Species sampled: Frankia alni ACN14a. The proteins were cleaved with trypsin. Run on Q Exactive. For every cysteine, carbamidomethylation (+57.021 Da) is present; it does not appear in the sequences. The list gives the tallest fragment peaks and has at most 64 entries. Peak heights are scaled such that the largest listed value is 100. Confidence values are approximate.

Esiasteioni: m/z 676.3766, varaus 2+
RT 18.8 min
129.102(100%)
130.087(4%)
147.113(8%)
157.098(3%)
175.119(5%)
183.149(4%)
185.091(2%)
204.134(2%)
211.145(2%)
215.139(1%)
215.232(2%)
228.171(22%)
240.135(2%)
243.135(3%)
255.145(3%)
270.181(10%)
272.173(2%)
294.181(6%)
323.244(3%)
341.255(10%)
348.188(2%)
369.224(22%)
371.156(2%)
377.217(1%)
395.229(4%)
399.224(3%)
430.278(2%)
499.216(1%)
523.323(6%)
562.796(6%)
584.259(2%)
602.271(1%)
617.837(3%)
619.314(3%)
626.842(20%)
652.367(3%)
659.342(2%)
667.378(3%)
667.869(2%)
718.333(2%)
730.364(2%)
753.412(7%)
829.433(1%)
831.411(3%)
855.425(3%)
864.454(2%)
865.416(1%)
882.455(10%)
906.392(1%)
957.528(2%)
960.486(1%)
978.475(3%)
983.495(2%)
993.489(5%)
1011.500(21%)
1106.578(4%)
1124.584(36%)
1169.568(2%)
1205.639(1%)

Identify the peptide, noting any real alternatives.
{"VKIEETEKTFK": 0.99}

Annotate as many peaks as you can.
y(1)-H2O (129.10), y(9) (1124.58), b(2) (228.17), y(8) (1011.50), y(10)++ (626.84), y(7) (882.46), b(3) (341.26), y(1) (147.11), y(6) (753.41), y(4) (523.32), y(9)++ (562.80), y(2) (294.18), y(8)-H2O (993.49), y(3) (395.23), y(9)-H2O (1106.58), y(1)-NH3 (130.09), y(5) (652.37), b(3)-H2O (323.24), y(10)-H2O++ (617.84), prec-H2O++ (667.38), IE internal (243.14), prec-NH3++ (667.87), b(8) (957.53), y(7)-H2O (864.45), b(2)-NH3 (211.15), IE-CO internal (215.14), b(7) (829.43), y(3)-H2O (377.22), b(10) (1205.64)
Likely also present: SPADQSNVADPPR/2 at m/z 677.32, with y(1) (175.12), b(2) (185.09), y(2) (272.17), y(3) (369.22), b(4) (371.16), b(5) (499.22), y(9) (983.50)